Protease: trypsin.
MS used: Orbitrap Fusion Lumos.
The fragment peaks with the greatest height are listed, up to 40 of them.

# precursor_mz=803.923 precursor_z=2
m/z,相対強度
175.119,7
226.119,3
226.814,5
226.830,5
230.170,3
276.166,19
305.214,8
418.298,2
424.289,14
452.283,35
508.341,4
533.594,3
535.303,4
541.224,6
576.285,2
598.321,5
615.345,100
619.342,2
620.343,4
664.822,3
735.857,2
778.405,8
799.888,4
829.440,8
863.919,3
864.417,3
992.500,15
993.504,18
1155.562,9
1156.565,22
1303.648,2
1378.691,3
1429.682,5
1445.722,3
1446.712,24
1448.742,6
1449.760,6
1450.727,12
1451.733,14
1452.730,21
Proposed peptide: [+304.2071]-FPNDVDPIETR
How sure: 99%
Formula: C65[13C]7H112N16[15N]2O23
Monoisotopic mass: 1605.8323 Da
Intensity explained: 60%
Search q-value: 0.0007
Identified fragments:
175.119	y1
276.166	y2
305.214	tag ion
424.289	a1
452.283	b1
541.224	PNDVD internal
598.321	y5-NH3
615.345	y5
778.405	b4
829.440	y7
992.500	b6
993.504	b6 M+1
1155.562	y10